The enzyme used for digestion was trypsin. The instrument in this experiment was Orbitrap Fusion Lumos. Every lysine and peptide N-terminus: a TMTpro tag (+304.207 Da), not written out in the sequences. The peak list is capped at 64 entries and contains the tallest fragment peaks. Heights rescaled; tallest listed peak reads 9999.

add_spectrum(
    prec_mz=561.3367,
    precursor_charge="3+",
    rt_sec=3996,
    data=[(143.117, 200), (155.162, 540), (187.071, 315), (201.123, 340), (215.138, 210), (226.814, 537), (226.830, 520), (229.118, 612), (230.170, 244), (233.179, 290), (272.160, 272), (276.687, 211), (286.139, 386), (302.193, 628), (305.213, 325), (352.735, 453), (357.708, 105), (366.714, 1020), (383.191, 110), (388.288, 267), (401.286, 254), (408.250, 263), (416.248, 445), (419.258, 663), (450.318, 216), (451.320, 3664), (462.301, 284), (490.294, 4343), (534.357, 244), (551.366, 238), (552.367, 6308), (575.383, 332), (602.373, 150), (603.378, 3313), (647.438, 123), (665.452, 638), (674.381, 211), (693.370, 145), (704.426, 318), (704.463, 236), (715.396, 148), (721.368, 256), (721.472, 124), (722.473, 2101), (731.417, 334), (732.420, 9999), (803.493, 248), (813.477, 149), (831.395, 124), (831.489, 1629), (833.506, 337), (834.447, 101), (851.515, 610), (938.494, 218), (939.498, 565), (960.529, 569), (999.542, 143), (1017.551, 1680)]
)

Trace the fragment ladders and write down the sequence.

Precursor m/z = 561.3367, charge = 3+, neutral mass = 1680.988 Da.

The y series goes from the C-terminus, and its starting value is water plus a proton (19.018):
y1 451.320: +432.302 = K(+304.21)
y2 552.367: +101.047 = T
y3 665.452: +113.085 = L/I
y4 722.473: +57.021 = G
y5 851.515: +129.042 = E
Going from the last y ion to the whole peptide (MH+): 830.48 = an open gap

Start at 1.007 (a proton) and follow the b series from the N-terminus:
b1 419.258: +418.251 = N with the terminal +304.21
b2 490.294: +71.036 = A
b3 603.378: +113.084 = L/I
b4 732.420: +129.042 = E
b5 831.489: +99.069 = V
b6 960.529: +129.040 = E
b7 1017.551: +57.022 = G
What is left from the last b ion to MH+ less water: 646.43 = an open gap

The match is the peptide NALEVEGLTK. Its calculated mass is 1680.991 Da. The masses do not tell L from I, so that choice is not read from the ladders.

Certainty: near certain, 99%
Labelled peaks: 187.071: internal-EG, 201.123: internal-EV-CO, 215.138: internal-LT, 229.118: internal-EV, 272.160: internal-GLT, 276.687: y2++, 286.139: internal-VEG, 305.213: whole tag, 352.735: y4-H2O++, 419.258: b1, 451.320: y1, 462.301: a2, 490.294: b2, 534.357: y2-H2O, 552.367: y2, 575.383: a3, 603.378: b3, 647.438: y3-H2O, 665.452: y3, 704.426: a4, 704.463: y4-H2O, 715.396: b4-NH3, 722.473: y4, 732.420: b4, 803.493: a5, 813.477: b5-H2O, 831.489: b5, 833.506: y5-H2O, 851.515: y5, 960.529: b6, 999.542: b7-H2O, 1017.551: b7